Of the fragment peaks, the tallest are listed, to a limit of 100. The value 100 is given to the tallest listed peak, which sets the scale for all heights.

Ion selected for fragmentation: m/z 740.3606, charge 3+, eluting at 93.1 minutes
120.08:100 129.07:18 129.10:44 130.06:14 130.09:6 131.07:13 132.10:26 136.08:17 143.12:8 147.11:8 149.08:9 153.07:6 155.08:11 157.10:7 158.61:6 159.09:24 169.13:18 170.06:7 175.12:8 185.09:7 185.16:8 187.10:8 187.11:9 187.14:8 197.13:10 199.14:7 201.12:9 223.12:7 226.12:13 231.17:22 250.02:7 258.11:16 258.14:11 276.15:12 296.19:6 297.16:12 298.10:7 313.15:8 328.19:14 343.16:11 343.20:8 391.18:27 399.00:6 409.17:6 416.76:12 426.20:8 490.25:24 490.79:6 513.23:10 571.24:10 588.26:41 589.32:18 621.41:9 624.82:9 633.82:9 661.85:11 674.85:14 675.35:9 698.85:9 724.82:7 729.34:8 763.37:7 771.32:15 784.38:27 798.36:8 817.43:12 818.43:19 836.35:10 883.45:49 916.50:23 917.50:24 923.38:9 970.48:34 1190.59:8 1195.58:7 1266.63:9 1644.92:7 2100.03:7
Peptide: KEDSQPVVSPQAEEESTFVL (high, 99%)
Modified residues: none
Matched intensity: 36%
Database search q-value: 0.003
Protein's organism: Marchantia polymorpha
Stretches of unproven order: K1-E2, D3-Q5, P10-Q11, E13-F18
Assigned peaks:
132.10 y1
231.17 y2
258.14 b2
588.26 b5
343.16 b6++
784.38 b7
883.45 b8
970.48 b9
1195.58 b11
1266.63 b12
633.82 b12++
571.24 b5-NH3
624.82 b12-H2O++
296.19 int PVV
297.16 int PQA
313.15 int SQP
426.20 int PQAE
120.08 Imm-F

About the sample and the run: The material is from Marchantia polymorpha. Proteins were cut into peptides with trypsin. These are HCD spectra acquired on Orbitrap Exploris 480.